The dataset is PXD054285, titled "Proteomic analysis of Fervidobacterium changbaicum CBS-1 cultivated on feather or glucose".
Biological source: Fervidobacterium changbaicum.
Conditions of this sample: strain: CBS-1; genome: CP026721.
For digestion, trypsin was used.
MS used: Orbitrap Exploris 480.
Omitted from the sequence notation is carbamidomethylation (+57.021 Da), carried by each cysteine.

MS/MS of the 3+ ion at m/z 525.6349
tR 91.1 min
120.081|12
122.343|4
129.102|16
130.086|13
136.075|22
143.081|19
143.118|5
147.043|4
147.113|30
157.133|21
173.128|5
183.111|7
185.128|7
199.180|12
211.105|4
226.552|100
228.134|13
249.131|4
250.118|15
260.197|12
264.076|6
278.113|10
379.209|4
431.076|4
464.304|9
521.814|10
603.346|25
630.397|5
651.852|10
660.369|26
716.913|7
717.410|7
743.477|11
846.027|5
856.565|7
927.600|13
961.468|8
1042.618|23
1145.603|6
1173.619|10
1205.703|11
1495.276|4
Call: AAINYDALIRDVLK
Est. probability: 99%
Modifications: none
Elemental formula: C71H119N19O21
Monoisotopic mass: 1573.8828 Da
Protein match: ABC transporter substrate-binding protein (CBS1_09695, A0ABX5QTY2)
Species: Fervidobacterium changbaicum
Precursor neutral mass: 1573.883 Da
Fragment matches: 147.113 (y1); 660.369 (y11 2+); 603.346 (y10 2+); 1042.618 (y9); 136.075 (imm(Y)); 157.133 (int. AI-CO); 143.081 (b2); 129.102 (y1-H2O); 250.118 (int. NY-CO); 228.134 (int. IN); 130.086 (y1-NH3); 927.600 (y8); 260.197 (y2); 743.477 (y6); 1205.703 (y10); 651.852 (y11-NH3 2+); 521.814 (y9 2+); 278.113 (int. NY); 464.304 (y8 2+); 856.565 (y7); 717.410 (y12 2+ isotope); 716.913 (y12 2+); 185.128 (int. AI); 630.397 (y5)